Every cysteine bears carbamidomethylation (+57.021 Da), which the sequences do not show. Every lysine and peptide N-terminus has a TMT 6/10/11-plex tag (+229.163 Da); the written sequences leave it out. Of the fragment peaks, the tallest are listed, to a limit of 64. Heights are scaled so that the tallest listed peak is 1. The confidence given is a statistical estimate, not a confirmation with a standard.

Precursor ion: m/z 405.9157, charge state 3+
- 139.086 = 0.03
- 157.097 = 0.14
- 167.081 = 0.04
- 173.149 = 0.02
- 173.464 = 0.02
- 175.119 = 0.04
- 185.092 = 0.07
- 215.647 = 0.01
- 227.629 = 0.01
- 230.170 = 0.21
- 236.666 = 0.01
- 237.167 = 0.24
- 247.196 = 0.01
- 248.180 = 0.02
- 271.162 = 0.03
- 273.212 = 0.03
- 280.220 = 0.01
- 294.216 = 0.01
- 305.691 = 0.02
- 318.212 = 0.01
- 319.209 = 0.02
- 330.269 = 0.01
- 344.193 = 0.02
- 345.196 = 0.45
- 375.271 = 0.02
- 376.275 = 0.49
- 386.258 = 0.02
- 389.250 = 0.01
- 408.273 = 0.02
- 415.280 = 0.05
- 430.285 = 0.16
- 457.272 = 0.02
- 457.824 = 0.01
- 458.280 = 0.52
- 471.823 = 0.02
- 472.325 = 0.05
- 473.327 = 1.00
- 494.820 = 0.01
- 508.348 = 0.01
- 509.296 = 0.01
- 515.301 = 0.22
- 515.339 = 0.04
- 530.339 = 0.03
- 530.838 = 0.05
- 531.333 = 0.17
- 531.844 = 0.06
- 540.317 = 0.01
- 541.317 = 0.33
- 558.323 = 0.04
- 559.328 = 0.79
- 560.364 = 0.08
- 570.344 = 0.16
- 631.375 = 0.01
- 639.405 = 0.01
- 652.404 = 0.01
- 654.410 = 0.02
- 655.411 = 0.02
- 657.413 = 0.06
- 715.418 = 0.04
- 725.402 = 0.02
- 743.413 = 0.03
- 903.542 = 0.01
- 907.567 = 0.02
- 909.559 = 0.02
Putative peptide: DLTPSPK [0.99]
Modified residues: only the fixed ones | Formula: C49[13C]8H96N10[15N]2O16 | Theoretical neutral mass: 1214.7276 Da | Error: -1.9 ppm | From protein: Translation machinery-associated protein 20 (CTHT_0031220, G0S4J5) | Residues: 5-11 | Species: Chaetomium thermophilum | Measured neutral mass: 1214.725 Da | Order not fixed by the main ion series: none
Fragment assignments: {"y2": 473.327, "b3": 559.328, "b2": 458.280, "y1": 376.275, "b1": 345.196, "b3-H2O": 541.317, "y2²⁺": 237.167, "whole tag": 230.170, "a3": 531.333, "a2": 430.285, "int(PS-CO)": 157.097, "y3": 560.364, "int(PS)": 185.092, "y4": 657.413, "int(PS-H2O)": 167.081, "a5": 715.418, "b5": 743.413, "b5-H2O": 725.402, "y4-H2O": 639.405}

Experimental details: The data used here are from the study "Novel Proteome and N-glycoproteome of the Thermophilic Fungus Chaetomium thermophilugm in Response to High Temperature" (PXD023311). Taxonomy: Thermochaetoides thermophila. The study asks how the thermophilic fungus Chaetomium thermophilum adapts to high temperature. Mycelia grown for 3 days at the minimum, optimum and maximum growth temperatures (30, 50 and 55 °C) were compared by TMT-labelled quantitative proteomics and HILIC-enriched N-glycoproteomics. The enzyme used for digestion was trypsin. Instrument: Q Exactive Plus (fragmentation by HCD).